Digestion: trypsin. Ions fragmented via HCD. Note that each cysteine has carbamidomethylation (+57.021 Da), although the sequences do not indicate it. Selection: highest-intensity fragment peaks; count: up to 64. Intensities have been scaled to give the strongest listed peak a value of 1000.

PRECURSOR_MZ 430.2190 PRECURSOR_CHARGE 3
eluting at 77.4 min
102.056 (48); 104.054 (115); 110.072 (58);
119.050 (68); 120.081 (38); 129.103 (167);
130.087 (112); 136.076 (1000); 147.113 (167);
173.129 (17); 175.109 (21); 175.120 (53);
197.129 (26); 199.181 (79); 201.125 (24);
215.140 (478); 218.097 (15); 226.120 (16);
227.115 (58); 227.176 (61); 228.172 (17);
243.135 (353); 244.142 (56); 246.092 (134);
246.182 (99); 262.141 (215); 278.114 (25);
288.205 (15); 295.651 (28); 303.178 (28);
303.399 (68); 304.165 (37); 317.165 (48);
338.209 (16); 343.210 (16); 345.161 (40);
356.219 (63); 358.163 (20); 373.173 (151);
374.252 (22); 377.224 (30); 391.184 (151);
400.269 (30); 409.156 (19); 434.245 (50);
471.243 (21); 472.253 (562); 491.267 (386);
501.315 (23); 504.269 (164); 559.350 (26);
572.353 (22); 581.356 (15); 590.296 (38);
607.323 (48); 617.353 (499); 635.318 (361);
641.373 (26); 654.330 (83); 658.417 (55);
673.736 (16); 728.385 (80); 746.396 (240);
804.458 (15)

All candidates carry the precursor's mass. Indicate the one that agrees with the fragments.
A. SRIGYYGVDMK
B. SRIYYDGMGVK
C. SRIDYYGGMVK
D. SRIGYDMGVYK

SRIDYYGGMVK, candidate C. The b and y ions that match come to 2 for A, 5 for B, 9 for C and 2 for D.

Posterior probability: 99%
Peak annotations: 104.054 Imm-M, 129.103 y1-H2O, 130.087 y1-NH3, 136.076 Imm-Y, 147.113 y1, 227.115 b2-NH3, 228.172 y2-H2O, 244.142 b2, 246.092 GGM internal, 246.182 y2, 278.114 YGG internal, 345.161 GGMV internal, 377.224 y3, 391.184 b6-NH3++, 409.156 YGGM internal, 434.245 y4, 472.253 b4, 491.267 y5, 607.323 a5, 635.318 b5, 654.330 y6